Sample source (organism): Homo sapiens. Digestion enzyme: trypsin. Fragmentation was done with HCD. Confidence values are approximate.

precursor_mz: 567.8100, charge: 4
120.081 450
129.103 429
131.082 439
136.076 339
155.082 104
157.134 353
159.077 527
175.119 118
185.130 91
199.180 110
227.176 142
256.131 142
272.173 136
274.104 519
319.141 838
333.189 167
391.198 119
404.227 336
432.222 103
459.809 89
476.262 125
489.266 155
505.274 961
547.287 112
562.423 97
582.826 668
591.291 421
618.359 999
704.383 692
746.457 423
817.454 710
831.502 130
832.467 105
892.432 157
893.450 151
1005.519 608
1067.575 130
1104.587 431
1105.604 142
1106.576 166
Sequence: TGDYWRLLVPGTYKITASAR
Match confidence: 99%
PTMs: none | Formula: C104H162N28O29 | Calculated monoisotopic mass: 2267.2063 Da | Mass error: +2.0 ppm | Share of listed intensity explained: 56% | Bond coverage: 11 of 19 | Species: Homo sapiens | Observed mass: 2267.211 Da
Marked peaks:
  175.119 y1+
  333.189 y3+
  404.227 y4+
  505.274 y5+
  618.359 y6+
  746.457 y7+
  582.826 y11++
  159.077 b2+
  274.104 b3+
  892.432 b7+
  1005.519 b8+
  1104.587 b9+
  131.082 a2+
  155.082 int PG
  199.180 int LL-CO
  227.176 int LL
  256.131 int PGT
  547.287 int PGTYK
  136.076 imm Y